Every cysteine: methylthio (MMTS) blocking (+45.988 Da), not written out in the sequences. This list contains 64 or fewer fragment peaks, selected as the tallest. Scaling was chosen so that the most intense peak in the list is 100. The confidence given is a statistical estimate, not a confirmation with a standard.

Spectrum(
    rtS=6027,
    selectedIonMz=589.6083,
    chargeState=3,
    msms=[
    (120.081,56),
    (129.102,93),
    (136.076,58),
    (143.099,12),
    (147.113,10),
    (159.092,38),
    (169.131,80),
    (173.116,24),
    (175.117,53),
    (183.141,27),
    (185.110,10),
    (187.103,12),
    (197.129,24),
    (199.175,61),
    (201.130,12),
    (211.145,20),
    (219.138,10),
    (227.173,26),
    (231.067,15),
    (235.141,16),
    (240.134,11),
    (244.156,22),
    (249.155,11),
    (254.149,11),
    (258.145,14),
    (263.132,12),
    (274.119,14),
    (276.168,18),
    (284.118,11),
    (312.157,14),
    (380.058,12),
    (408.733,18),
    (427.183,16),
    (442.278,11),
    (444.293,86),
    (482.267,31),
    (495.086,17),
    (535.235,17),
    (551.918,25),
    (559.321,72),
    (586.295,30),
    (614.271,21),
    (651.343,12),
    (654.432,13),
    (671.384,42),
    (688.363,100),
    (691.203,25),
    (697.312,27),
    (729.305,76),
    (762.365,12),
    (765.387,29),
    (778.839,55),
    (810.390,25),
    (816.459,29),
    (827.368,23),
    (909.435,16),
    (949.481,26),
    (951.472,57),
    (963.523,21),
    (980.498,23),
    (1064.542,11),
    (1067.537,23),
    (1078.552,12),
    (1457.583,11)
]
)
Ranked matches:
1) LPVDDCDFKEN(+0.98)GVIR 99%
PTMs: deamidation on N11; Monoisotopic mass: 1765.8015 Da; Precursor error: +0.9 ppm; Measured neutral mass: 1765.803 Da; Stretches of unproven order: D4-C6, G12-I14
Peak identities: y6 (688.363) | y4 (444.293) | y12(2+) (729.305) | y5 (559.321) | Imm-F (120.081) | y13(2+) (778.839) | y1 (175.117) | y8(2+) (482.267) | y7 (816.459) | internal PVDDCD (691.203) | y14(2+) (827.368) | y8 (963.523) | b2 (211.145) | y7(2+) (408.733) | internal DDCD (495.086) | internal PVDD (427.183) | internal PVD (312.157) | internal DDC (380.058) | y9 (1078.552)

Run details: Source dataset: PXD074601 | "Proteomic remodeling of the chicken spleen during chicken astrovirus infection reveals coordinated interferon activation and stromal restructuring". Organism(s): Gallus gallus. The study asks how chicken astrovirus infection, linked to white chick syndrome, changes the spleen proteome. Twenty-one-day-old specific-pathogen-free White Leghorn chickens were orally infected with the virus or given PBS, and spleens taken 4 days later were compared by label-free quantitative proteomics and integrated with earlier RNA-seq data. The sample was digested using trypsin. Recorded on Q Exactive.